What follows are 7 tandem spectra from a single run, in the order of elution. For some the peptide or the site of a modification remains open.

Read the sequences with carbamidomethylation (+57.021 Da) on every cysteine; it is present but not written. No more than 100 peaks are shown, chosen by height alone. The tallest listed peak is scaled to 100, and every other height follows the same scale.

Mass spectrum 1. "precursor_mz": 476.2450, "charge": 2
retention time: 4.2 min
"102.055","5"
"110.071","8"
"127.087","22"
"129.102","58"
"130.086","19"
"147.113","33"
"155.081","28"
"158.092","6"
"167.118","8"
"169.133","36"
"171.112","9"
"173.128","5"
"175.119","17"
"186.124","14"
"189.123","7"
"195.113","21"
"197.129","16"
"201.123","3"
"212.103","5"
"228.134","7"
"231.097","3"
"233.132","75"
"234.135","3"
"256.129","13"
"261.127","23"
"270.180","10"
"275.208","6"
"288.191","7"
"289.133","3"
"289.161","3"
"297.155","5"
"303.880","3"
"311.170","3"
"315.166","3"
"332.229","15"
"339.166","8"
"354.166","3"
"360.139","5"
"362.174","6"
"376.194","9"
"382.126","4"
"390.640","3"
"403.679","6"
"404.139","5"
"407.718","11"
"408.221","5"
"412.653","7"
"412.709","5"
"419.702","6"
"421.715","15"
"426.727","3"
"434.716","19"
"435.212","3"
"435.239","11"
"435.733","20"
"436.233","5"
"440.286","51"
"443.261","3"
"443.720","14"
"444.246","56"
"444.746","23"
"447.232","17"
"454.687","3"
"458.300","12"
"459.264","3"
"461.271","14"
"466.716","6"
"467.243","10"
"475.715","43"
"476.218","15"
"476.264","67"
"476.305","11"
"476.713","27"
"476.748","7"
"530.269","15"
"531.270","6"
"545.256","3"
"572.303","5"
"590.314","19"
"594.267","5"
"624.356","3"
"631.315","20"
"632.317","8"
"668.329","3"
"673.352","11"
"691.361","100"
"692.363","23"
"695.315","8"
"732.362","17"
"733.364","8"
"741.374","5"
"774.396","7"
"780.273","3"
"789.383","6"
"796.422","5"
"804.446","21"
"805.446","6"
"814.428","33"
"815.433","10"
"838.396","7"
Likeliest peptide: M[Oxidation]LTEQ[Deamidated]GKK
Conf.: 99%
Share of listed intensity explained: 39%; Protein: NAD(P) transhydrogenase, mitochondrial (NNT, Q13423)
Explained peaks:
* 102.055 = immonium E
* 129.102 = y(1)-H2O+
* 130.086 = y(1)-NH3+
* 147.113 = y(1)+
* 197.129 = b(2)-CH4SO+
* 233.132 = a(2)+
* 234.135 = a(2)+ isotope
* 261.127 = b(2)+
* 275.208 = y(2)+
* 315.166 = internal Q[Deamidated]GK
* 332.229 = y(3)+
* 360.139 = internal TEQ[Deamidated]
* 362.174 = b(3)+
* 443.261 = y(4)-H2O+
* 444.246 = y(4)-NH3+
* 461.271 = y(4)+
* 467.243 = prec-H2O++
* 572.303 = y(5)-H2O+
* 590.314 = y(5)+
* 673.352 = y(6)-H2O+
* 691.361 = y(6)+
* 692.363 = y(6)+ isotope
* 741.374 = b(7)-CH4SO+
* 804.446 = y(7)+
* 805.446 = y(7)+ isotope

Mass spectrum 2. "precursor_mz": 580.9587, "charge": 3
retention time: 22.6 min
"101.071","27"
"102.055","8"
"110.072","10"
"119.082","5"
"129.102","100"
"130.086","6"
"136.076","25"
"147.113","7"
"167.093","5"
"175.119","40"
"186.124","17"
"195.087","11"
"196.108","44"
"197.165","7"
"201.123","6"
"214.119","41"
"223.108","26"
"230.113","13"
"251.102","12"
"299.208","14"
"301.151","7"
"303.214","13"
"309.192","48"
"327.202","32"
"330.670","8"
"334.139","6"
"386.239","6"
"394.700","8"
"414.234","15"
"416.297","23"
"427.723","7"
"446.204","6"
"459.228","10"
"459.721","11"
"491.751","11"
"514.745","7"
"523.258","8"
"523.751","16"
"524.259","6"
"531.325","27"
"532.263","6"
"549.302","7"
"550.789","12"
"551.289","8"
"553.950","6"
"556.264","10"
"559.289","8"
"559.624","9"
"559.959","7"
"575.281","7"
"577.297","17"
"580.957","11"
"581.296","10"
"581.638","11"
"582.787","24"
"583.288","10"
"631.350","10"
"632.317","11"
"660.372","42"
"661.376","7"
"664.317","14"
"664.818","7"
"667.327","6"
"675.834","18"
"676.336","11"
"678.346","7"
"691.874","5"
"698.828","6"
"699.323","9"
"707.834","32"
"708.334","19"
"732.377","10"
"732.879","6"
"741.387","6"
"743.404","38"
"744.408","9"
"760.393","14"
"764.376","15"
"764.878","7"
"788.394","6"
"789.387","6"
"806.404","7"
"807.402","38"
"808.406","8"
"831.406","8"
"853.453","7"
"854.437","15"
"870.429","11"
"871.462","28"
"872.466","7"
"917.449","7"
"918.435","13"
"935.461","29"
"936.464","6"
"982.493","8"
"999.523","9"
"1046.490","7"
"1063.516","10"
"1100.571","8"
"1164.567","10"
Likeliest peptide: [Formyl]-GKLSYTQQM[Oxidation]EDLKR
Conf.: 90%
Share of listed intensity explained: 76%; Protein: Myosin-6 (MYH6, P13533)
Explained peaks:
* 101.071 = immonium Q
* 102.055 = immonium E
* 136.076 = immonium Y
* 175.119 = y(1)+
* 186.124 = a(2)+
* 196.108 = b(2)-H2O+
* 201.123 = internal LS
* 214.119 = b(2)+
* 223.108 = internal SY-CO
* 230.113 = internal TQ
* 251.102 = internal SY
* 299.208 = a(3)+
* 303.214 = y(2)+
* 309.192 = b(3)-H2O+
* 327.202 = b(3)+
* 330.670 = b(6)-H2O++
* 386.239 = a(4)+
* 394.700 = b(7)-H2O++
* 414.234 = b(4)+
* 416.297 = y(3)+
* 459.721 = y(7)-NH3++
* 523.258 = y(8)-H2O++
* 523.751 = y(8)-NH3++
* 531.325 = y(4)+
* 532.263 = y(8)++
* 549.302 = a(5)+
* 550.789 = y(9)-CH4SO++
* 551.289 = y(9)-CH4SO++ isotope
* 559.289 = b(5)-H2O+
* 559.624 = prec-CH4SO+++
* 559.959 = prec-CH4SO+++ isotope
* 575.281 = prec-NH3+++
* 577.297 = b(5)+
* 580.957 = prec+++
* 581.296 = prec+++ isotope
* 582.787 = y(9)++
* 583.288 = y(9)++ isotope
* 632.317 = y(10)-CH4SO++
* 660.372 = y(5)+
* 661.376 = y(5)+ isotope
* 664.317 = y(10)++
* 664.818 = y(10)++ isotope
* 675.834 = y(11)-CH4SO++
* 676.336 = y(11)-CH4SO++ isotope
* 678.346 = b(6)+
* 698.828 = y(11)-H2O++
* 699.323 = y(11)-NH3++
* 707.834 = y(11)++
* 708.334 = y(11)++ isotope
* 732.377 = y(12)-CH4SO++
* 732.879 = y(12)-CH4SO++ isotope
* 743.404 = y(6)-CH4SO+
* 744.408 = y(6)-CH4SO+ isotope
* 764.376 = y(12)++
* 764.878 = y(12)++ isotope
* 788.394 = b(7)-H2O+
* 806.404 = b(7)+
* 807.402 = y(6)+
* 808.406 = y(6)+ isotope
* 871.462 = y(7)-CH4SO+
* 872.466 = y(7)-CH4SO+ isotope
* 918.435 = y(7)-NH3+
* 935.461 = y(7)+
* 936.464 = y(7)+ isotope
* 999.523 = y(8)-CH4SO+
* 1046.490 = y(8)-NH3+
* 1063.516 = y(8)+
* 1100.571 = y(9)-CH4SO+
* 1164.567 = y(9)+

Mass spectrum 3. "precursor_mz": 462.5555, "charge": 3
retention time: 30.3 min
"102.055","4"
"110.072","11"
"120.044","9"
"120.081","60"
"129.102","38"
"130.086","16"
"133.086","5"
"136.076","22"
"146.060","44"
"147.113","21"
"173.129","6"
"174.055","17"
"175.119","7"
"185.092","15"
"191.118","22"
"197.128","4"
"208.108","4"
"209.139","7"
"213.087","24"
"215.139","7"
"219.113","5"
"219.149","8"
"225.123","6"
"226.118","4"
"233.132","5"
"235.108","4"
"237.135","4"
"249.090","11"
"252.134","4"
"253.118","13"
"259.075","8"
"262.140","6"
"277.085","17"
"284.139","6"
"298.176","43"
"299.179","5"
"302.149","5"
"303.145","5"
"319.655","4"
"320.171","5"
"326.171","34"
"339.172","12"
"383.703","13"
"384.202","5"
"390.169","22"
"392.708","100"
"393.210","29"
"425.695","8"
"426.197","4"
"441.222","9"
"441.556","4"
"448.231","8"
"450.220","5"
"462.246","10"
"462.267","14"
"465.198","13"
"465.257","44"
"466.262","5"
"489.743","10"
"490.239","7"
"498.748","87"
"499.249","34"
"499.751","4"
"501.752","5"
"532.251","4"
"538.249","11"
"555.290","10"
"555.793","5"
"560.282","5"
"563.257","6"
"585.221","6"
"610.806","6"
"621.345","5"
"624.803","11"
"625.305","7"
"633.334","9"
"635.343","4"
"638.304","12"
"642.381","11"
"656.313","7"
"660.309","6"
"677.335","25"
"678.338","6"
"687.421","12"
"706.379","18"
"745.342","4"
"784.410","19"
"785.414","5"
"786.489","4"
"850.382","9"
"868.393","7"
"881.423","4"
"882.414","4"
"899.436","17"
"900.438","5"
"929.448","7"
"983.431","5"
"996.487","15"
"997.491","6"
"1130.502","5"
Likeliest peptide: M[Oxidation]ELPDYRQW[Trp->Kynurenin]K
Conf.: 85%
Share of listed intensity explained: 51%; Protein: NADH dehydrogenase [ubiquinone] 1 beta subcomplex subunit 3 (NDUFB3, O43676)
Explained peaks:
* 102.055 = immonium E
* 129.102 = y(1)-H2O+
* 130.086 = y(1)-NH3+
* 136.076 = immonium Y
* 147.113 = y(1)+
* 213.087 = b(2)-CH4SO+
* 249.090 = a(2)+
* 259.075 = b(2)-H2O+
* 277.085 = b(2)+
* 326.171 = b(3)-CH4SO+
* 390.169 = b(3)+
* 392.708 = y(5)++
* 393.210 = y(5)++ isotope
* 441.222 = prec-CH4SO+++
* 441.556 = prec-CH4SO+++ isotope
* 448.231 = internal YRQ
* 450.220 = y(6)++
* 489.743 = y(7)-H2O++
* 490.239 = y(7)-NH3++
* 498.748 = y(7)++
* 499.249 = y(7)++ isotope
* 499.751 = y(7)++ 2nd isotope
* 532.251 = internal PDYR
* 538.249 = b(5)-CH4SO+
* 555.290 = y(8)++
* 555.793 = y(8)++ isotope
* 563.257 = internal DYRQ
* 610.806 = y(9)-H2O++
* 621.345 = y(4)+
* 638.304 = internal YRQW[Trp->Kynurenin]
* 660.309 = internal PDYRQ
* 784.410 = y(5)+
* 785.414 = y(5)+ isotope
* 850.382 = internal PDYRQW[Trp->Kynurenin]
* 881.423 = y(6)-H2O+
* 882.414 = y(6)-NH3+
* 899.436 = y(6)+
* 900.438 = y(6)+ isotope
* 996.487 = y(7)+
* 997.491 = y(7)+ isotope

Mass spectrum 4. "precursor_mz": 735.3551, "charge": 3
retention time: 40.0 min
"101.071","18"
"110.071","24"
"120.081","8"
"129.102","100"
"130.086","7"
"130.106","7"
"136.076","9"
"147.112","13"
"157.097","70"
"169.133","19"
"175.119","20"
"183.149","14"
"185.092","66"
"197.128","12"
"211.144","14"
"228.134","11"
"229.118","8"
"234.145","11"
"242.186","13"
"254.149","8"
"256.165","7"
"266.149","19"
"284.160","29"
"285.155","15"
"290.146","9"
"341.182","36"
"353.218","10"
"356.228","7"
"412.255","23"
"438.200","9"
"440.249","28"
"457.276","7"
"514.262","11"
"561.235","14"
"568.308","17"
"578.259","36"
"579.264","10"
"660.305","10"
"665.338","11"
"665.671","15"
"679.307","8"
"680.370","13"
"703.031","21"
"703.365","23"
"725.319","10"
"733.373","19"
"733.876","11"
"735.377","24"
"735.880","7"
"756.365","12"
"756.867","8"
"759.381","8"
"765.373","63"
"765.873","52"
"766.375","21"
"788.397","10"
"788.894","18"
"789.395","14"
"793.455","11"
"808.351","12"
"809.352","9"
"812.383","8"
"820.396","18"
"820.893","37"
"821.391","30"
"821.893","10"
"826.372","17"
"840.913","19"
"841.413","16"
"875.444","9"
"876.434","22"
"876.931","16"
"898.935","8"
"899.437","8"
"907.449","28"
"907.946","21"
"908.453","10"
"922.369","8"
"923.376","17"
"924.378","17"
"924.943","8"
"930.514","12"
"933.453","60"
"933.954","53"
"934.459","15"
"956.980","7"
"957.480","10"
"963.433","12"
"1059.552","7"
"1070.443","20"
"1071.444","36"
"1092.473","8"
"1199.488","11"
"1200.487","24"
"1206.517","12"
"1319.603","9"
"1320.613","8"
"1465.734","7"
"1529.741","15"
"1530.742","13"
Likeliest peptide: SPVGVQPILNEH[Oxidation]TFCAGM[Oxidation]SK
Conf.: 70%
Explained peaks:
* 101.071 = immonium Q
* 110.071 = immonium H
* 120.081 = immonium F
* 129.102 = y(1)-H2O+
* 130.086 = y(1)-NH3+
* 130.106 = y(1)-H2O+ isotope
* 147.112 = y(1)+
* 157.097 = a(2)+
* 185.092 = b(2)+
* 234.145 = y(2)+
* 254.149 = internal PVG
* 256.165 = a(3)+
* 266.149 = b(3)-H2O+
* 284.160 = b(3)+
* 285.155 = internal GVQ
* 341.182 = b(4)+
* 353.218 = internal PVGV
* 412.255 = a(5)+
* 438.200 = y(4)+
* 440.249 = b(5)+
* 568.308 = b(6)+
* 1070.443 = y(9)+
* 1199.488 = y(10)+

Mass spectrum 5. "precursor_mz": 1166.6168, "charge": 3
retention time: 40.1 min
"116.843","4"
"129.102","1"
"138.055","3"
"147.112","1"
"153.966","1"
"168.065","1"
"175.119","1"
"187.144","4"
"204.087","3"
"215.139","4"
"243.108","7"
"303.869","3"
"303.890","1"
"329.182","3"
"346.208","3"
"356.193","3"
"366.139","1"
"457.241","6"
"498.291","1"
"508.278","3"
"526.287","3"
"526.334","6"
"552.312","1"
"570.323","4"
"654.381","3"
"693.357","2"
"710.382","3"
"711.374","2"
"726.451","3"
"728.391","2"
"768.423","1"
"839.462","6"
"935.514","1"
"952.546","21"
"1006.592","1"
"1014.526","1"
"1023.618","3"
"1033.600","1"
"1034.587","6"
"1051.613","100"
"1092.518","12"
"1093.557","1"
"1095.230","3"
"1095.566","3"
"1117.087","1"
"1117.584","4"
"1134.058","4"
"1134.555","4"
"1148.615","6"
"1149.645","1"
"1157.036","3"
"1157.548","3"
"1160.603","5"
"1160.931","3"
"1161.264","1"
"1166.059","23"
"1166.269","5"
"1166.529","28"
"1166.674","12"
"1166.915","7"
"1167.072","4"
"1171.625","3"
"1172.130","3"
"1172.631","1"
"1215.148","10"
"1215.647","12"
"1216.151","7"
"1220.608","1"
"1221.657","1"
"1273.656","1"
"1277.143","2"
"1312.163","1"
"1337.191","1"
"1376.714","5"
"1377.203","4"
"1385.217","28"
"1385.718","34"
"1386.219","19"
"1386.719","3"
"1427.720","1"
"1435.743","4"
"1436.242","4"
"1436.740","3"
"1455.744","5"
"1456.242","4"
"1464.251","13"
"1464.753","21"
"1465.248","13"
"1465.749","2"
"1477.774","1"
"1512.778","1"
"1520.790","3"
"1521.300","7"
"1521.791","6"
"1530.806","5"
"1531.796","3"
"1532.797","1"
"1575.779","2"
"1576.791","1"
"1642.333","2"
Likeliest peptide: TLNQLGTPQDSPELRQQLQQKQQYTNQLAK picked at isotope +1
Conf.: 90%
Share of listed intensity explained: 44%; Protein: Syntaxin-7 (STX7, O15400)
Explained peaks:
* 129.102 = y(1)-H2O+
* 147.112 = y(1)+
* 187.144 = a(2)+
* 215.139 = b(2)+
* 329.182 = b(3)+
* 356.193 = internal LNQ
* 457.241 = b(4)+
* 552.312 = b(5)-H2O+
* 570.323 = b(5)+
* 710.382 = b(7)-H2O+
* 711.374 = b(7)-NH3+
* 728.391 = b(7)+
* 1093.557 = y(9)+
* 1160.603 = prec-NH3+++
* 1160.931 = prec-NH3+++ isotope
* 1161.264 = prec-NH3+++ 2nd isotope
* 1166.269 = prec+++
* 1171.625 = y(19)++
* 1172.130 = y(19)++ isotope
* 1172.631 = y(19)++ 2nd isotope
* 1215.148 = y(20)++
* 1215.647 = y(20)++ isotope
* 1216.151 = y(20)++ 2nd isotope
* 1221.657 = y(10)+
* 1376.714 = y(23)-NH3++
* 1385.217 = y(23)++
* 1385.718 = y(23)++ isotope
* 1386.219 = y(23)++ 2nd isotope
* 1386.719 = y(23)++ 3rd isotope
* 1435.743 = y(24)++
* 1436.242 = y(24)++ isotope
* 1436.740 = y(24)++ 2nd isotope
* 1455.744 = y(25)-NH3++
* 1456.242 = y(25)-NH3++ isotope
* 1464.251 = y(25)++
* 1464.753 = y(25)++ isotope
* 1465.248 = y(25)++ 2nd isotope
* 1465.749 = y(25)++ 3rd isotope
* 1477.774 = y(12)+
* 1520.790 = y(26)++
* 1521.300 = y(26)++ isotope
* 1521.791 = y(26)++ 2nd isotope

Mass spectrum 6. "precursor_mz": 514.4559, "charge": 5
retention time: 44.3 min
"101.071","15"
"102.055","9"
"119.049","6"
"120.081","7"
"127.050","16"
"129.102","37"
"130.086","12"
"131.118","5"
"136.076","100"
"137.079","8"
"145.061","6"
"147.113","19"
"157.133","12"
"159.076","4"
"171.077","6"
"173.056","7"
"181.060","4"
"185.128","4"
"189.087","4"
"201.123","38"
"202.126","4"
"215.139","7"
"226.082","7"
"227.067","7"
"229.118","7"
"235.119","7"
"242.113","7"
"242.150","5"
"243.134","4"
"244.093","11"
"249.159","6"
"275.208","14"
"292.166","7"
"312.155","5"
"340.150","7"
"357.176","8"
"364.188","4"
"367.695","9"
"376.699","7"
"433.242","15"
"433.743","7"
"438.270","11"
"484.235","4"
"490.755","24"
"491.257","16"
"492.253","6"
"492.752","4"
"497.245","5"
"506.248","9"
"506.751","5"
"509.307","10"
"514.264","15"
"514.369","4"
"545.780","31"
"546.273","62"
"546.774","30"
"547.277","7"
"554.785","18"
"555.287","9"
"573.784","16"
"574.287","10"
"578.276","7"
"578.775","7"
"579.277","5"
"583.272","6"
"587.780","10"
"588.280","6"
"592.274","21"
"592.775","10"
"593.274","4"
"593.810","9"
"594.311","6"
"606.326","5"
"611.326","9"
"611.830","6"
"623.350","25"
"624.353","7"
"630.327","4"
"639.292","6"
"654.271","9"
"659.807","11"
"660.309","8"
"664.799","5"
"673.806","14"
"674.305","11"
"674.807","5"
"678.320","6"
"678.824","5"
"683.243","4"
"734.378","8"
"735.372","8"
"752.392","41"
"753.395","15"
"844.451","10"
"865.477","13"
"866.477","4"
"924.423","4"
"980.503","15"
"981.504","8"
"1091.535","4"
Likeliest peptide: GDPHEM[Oxidation]KITSAYLQDIENAYKK picked at isotope +1
Conf.: 99%
Share of listed intensity explained: 76%; Protein: NADH dehydrogenase [ubiquinone] 1 alpha subcomplex subunit 10, mitochondrial (NDUFA10, O95299)
Explained peaks:
* 101.071 = immonium Q
* 102.055 = immonium E
* 129.102 = y(1)-H2O+
* 130.086 = y(1)-NH3+
* 136.076 = immonium Y
* 137.079 = immonium Y isotope
* 145.061 = a(2)+
* 147.113 = y(1)+
* 159.076 = internal SA
* 171.077 = internal TS-H2O
* 173.056 = b(2)+
* 189.087 = internal TS
* 201.123 = internal DI-CO
* 202.126 = internal DI-CO isotope
* 215.139 = internal IT
* 229.118 = internal DI
* 235.119 = internal PH
* 242.113 = a(3)+
* 242.150 = internal LQ
* 243.134 = internal IE
* 244.093 = internal QD
* 275.208 = y(2)+
* 292.166 = internal YK
* 357.176 = internal LQD
* 367.695 = y(6)-H2O++
* 376.699 = y(6)++
* 433.242 = y(7)++
* 433.743 = y(7)++ isotope
* 438.270 = y(3)+
* 490.755 = y(8)++
* 491.257 = y(8)++ isotope
* 509.307 = y(4)+
* 545.780 = y(9)-H2O++
* 546.273 = y(9)-NH3++
* 546.774 = y(9)-NH3++ isotope
* 547.277 = y(9)-NH3++ 2nd isotope
* 554.785 = y(9)++
* 555.287 = y(9)++ isotope
* 583.272 = b(11)-H2O++
* 592.274 = b(11)++
* 592.775 = b(11)++ isotope
* 593.274 = b(11)++ 2nd isotope
* 606.326 = y(5)-NH3+
* 611.326 = y(10)++
* 611.830 = y(10)++ isotope
* 623.350 = y(5)+
* 624.353 = y(5)+ isotope
* 639.292 = internal PHEM[Oxidation]K
* 664.799 = b(12)-H2O++
* 673.806 = b(12)++
* 674.305 = b(12)++ isotope
* 674.807 = b(12)++ 2nd isotope
* 683.243 = b(6)+
* 734.378 = y(6)-H2O+
* 735.372 = y(6)-NH3+
* 752.392 = y(6)+
* 753.395 = y(6)+ isotope
* 865.477 = y(7)+
* 866.477 = y(7)+ isotope
* 924.423 = b(8)+
* 980.503 = y(8)+
* 981.504 = y(8)+ isotope
* 1091.535 = y(9)-NH3+

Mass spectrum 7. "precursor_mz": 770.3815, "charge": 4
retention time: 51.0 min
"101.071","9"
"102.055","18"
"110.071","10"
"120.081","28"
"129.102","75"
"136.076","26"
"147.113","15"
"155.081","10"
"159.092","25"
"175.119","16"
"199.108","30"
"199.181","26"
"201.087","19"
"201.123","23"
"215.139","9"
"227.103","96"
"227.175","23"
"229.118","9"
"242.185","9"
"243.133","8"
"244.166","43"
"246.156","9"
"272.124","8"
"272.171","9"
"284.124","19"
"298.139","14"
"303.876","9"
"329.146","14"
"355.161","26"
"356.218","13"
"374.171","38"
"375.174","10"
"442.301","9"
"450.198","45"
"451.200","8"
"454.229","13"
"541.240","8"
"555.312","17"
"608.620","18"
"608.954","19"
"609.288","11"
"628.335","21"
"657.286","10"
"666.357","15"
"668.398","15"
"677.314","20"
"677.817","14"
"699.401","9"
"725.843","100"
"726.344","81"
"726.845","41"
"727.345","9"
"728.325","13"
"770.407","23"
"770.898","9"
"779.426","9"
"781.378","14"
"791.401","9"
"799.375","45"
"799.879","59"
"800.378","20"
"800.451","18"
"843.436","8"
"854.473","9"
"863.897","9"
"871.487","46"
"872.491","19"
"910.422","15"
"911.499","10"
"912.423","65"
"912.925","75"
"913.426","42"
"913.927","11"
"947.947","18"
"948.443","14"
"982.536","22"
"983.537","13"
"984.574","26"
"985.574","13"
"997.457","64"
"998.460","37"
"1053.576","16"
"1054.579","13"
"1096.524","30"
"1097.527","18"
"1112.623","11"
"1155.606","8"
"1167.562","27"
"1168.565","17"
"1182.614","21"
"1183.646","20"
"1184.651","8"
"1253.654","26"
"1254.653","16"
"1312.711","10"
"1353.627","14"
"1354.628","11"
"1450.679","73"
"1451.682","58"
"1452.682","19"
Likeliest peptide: LKLSPEWGAAEAPEFPGEAVSEDEYKAR picked at isotope +2
Conf.: 99%
Share of listed intensity explained: 74%; Protein: Obscurin (OBSCN, Q5VST9)
Explained peaks:
* 102.055 = immonium E
* 120.081 = immonium F
* 136.076 = immonium Y
* 155.081 = internal PG
* 159.092 = immonium W
* 175.119 = y(1)+
* 199.108 = internal PE-CO
* 201.087 = internal AE
* 201.123 = internal LS
* 227.103 = internal PE
* 242.185 = b(2)+
* 246.156 = y(2)+
* 272.124 = internal AAE
* 284.124 = internal PGE
* 298.139 = internal EAP
* 329.146 = internal GAAE
* 355.161 = internal PGEA
* 374.171 = internal PEF
* 375.174 = internal PEF isotope
* 442.301 = b(4)+
* 454.229 = internal PGEAV
* 541.240 = internal PEWGA
* 608.620 = y(16)+++
* 608.954 = y(16)+++ isotope
* 609.288 = y(16)+++ 2nd isotope
* 657.286 = internal PEFPGE
* 666.357 = y(5)+
* 668.398 = b(6)+
* 677.314 = y(12)++
* 677.817 = y(12)++ isotope
* 725.843 = y(13)++
* 726.344 = y(13)++ isotope
* 726.845 = y(13)++ 2nd isotope
* 727.345 = y(13)++ 3rd isotope
* 781.378 = y(6)+
* 799.375 = y(14)++
* 799.879 = y(14)++ isotope
* 800.378 = y(14)++ 2nd isotope
* 854.473 = b(7)+
* 863.897 = y(15)++
* 910.422 = y(7)+
* 911.499 = b(8)+
* 912.423 = y(16)++
* 912.925 = y(16)++ isotope
* 913.426 = y(16)++ 2nd isotope
* 913.927 = y(16)++ 3rd isotope
* 947.947 = y(17)++
* 948.443 = y(17)++ isotope
* 982.536 = b(9)+
* 983.537 = b(9)+ isotope
* 997.457 = y(8)+
* 998.460 = y(8)+ isotope
* 1053.576 = b(10)+
* 1054.579 = b(10)+ isotope
* 1096.524 = y(9)+
* 1097.527 = y(9)+ isotope
* 1167.562 = y(10)+
* 1168.565 = y(10)+ isotope
* 1182.614 = b(11)+
* 1253.654 = b(12)+
* 1254.653 = b(12)+ isotope
* 1353.627 = y(12)+
* 1354.628 = y(12)+ isotope
* 1450.679 = y(13)+
* 1451.682 = y(13)+ isotope
* 1452.682 = y(13)+ 2nd isotope

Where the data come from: In terms of species, the sample is from Homo sapiens. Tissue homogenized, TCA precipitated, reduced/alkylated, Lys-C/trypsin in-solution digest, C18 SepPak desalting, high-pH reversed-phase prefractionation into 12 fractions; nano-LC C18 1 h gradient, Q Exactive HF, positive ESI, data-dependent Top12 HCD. Experimental condition: material: right atrium biopsy; clinical group: mitral valve regurgitation; fraction: 10. Digestion of the proteins employed trypsin. Note that fragmentation was by HCD.